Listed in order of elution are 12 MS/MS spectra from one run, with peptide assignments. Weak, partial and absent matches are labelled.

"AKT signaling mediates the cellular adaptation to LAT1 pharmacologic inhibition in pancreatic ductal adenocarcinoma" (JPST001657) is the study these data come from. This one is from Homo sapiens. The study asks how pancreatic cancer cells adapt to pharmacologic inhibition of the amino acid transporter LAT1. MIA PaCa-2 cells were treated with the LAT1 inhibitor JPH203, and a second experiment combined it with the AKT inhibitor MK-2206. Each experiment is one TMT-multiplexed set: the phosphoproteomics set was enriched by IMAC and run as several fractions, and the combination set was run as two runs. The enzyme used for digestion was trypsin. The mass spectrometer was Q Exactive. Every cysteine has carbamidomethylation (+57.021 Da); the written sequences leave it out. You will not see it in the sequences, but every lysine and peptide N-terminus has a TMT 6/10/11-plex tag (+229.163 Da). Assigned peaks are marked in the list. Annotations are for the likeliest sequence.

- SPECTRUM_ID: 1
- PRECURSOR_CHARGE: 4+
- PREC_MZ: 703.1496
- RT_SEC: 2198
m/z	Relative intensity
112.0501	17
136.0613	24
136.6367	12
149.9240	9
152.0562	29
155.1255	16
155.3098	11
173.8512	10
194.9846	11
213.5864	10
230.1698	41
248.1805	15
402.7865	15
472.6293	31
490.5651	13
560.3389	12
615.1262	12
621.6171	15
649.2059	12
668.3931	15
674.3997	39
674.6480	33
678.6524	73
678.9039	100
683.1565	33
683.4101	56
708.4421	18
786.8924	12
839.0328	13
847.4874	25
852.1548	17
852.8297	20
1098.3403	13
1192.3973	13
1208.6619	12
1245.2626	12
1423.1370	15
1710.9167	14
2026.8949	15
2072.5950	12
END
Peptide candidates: unidentified

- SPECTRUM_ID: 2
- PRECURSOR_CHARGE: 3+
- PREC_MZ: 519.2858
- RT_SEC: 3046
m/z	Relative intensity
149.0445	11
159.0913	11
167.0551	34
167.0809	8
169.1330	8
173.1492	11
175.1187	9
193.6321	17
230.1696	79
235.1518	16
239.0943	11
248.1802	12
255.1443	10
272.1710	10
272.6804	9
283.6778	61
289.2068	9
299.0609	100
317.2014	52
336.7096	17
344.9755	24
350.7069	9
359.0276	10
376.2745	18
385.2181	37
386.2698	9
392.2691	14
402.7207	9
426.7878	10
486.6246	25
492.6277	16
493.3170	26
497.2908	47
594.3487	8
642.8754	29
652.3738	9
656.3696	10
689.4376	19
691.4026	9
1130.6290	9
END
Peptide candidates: unassigned

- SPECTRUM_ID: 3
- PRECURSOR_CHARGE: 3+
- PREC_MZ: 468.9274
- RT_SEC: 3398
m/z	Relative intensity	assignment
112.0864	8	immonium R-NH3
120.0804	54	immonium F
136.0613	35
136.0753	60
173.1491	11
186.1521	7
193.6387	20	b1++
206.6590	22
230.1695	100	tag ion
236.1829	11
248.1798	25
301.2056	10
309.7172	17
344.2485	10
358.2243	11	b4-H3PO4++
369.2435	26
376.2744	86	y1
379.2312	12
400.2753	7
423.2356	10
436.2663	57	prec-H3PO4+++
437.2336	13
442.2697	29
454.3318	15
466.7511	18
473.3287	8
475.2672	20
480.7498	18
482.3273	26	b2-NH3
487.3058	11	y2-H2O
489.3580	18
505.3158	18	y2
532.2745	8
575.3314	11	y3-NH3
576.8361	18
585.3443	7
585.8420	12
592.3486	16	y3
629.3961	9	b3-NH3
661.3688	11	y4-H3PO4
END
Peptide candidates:
1) RIFS(+79.97)SEK | more likely than not

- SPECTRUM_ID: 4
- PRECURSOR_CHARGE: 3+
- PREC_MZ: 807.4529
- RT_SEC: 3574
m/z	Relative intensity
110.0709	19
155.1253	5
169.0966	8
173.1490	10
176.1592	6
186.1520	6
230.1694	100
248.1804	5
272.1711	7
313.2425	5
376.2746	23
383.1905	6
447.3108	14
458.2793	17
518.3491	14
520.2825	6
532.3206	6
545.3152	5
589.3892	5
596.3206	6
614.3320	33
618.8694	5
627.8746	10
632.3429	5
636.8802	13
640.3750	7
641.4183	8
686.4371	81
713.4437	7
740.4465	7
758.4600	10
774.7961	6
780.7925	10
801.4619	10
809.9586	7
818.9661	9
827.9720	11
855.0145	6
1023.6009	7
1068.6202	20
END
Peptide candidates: unidentified

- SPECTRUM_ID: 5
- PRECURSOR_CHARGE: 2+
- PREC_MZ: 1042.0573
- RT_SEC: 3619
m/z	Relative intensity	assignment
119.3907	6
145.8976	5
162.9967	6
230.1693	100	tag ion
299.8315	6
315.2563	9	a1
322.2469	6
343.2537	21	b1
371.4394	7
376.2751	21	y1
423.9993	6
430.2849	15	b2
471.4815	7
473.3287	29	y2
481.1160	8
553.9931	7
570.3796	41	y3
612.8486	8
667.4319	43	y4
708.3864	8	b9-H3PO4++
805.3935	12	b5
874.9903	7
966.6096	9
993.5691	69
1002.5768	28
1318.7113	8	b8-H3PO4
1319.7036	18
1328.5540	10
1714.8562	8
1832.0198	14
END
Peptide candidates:
1) LSMEDSKS(+79.97)PPPK | more likely than not
2) LSMEDS(+79.97)KSPPPK | less likely
Positional isomers that this scan does not fully resolve.
From protein: Regulation of nuclear pre-mRNA domain-containing protein 1B (RPRD1B, Q9NQG5)
Location: 127-138

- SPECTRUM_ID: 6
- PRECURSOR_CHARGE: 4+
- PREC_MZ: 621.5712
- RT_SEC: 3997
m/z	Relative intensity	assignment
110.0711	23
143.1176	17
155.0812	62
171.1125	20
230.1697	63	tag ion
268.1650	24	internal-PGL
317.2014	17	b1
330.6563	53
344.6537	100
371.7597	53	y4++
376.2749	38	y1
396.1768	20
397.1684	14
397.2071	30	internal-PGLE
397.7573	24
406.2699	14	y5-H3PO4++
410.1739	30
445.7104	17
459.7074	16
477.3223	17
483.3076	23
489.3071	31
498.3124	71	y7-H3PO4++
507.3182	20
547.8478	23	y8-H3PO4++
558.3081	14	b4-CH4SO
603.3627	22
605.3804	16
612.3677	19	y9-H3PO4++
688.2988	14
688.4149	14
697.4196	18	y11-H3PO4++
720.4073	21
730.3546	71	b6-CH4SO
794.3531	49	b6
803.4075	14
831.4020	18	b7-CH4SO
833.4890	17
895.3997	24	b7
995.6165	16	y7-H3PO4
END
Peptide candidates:
1) SM(+15.99)GTGDTPGLEVPSS(+79.97)PLRK | highly likely
Error: +0.5 ppm
Backbone bonds with an ion: 5 of 18
From protein: Zinc finger C3HC-type protein 1 (ZC3HC1, Q86WB0)
Location: 381-399

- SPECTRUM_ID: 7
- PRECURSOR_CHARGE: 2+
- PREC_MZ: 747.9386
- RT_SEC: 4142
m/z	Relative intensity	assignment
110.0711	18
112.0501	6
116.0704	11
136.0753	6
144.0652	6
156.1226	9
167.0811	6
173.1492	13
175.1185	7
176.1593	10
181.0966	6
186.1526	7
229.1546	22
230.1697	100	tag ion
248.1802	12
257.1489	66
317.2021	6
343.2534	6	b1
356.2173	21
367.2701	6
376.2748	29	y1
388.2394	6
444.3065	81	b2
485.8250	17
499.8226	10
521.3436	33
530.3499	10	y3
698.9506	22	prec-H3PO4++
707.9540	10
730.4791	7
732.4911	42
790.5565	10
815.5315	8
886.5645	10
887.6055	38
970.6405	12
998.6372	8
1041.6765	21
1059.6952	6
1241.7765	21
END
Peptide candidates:
1) ITLVS(+79.97)AAPGK | less likely
2) SSGDEGKK | less likely
Another sequence also explains some of the peaks.

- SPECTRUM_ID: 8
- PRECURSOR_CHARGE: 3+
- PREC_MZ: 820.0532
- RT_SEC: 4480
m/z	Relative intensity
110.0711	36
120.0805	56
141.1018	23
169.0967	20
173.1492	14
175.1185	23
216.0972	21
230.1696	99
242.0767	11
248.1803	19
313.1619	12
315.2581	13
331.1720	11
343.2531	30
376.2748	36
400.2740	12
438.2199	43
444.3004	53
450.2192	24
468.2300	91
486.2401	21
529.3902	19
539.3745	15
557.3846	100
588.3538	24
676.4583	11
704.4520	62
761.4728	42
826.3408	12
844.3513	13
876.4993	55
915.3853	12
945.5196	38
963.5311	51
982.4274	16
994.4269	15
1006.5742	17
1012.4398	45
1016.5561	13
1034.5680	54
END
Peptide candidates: not identified

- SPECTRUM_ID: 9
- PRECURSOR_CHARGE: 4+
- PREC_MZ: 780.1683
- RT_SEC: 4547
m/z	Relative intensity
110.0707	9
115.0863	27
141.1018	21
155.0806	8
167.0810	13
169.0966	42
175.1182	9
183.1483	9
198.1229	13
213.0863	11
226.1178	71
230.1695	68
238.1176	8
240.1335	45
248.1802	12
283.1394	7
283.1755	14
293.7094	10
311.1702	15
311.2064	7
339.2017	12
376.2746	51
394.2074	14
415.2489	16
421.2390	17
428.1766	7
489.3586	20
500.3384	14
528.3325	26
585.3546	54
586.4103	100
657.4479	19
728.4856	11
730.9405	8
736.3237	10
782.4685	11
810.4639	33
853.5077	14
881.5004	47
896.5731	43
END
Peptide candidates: unassigned

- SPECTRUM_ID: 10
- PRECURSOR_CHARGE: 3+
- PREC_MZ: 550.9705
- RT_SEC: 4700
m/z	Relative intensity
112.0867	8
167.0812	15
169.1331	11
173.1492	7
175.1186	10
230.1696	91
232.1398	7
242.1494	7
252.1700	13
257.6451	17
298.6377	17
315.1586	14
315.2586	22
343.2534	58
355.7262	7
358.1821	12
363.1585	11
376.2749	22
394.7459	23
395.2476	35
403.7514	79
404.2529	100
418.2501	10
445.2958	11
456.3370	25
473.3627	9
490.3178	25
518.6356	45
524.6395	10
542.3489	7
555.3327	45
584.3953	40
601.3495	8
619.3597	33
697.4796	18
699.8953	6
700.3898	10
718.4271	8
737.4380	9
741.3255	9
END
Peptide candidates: no peptide assigned

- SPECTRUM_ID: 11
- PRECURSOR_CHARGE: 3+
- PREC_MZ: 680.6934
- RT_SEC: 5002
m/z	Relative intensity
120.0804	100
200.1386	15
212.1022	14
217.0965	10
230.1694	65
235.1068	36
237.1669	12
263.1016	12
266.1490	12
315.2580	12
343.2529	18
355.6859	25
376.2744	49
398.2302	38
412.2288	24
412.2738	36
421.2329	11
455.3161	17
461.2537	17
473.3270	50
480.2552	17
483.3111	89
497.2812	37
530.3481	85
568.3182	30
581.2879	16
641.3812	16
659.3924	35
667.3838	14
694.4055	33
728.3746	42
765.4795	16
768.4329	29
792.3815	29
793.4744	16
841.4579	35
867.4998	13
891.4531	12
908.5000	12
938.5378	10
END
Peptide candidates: not identified

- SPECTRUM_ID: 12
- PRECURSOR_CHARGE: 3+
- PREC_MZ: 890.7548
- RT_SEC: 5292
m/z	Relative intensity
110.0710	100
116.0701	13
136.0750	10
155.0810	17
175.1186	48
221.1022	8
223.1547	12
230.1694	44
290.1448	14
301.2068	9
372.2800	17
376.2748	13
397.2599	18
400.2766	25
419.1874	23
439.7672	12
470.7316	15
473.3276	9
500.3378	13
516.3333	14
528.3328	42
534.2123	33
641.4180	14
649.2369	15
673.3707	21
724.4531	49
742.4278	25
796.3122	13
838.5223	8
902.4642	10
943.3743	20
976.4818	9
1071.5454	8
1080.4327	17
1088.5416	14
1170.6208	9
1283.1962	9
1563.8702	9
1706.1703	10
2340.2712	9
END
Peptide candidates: none found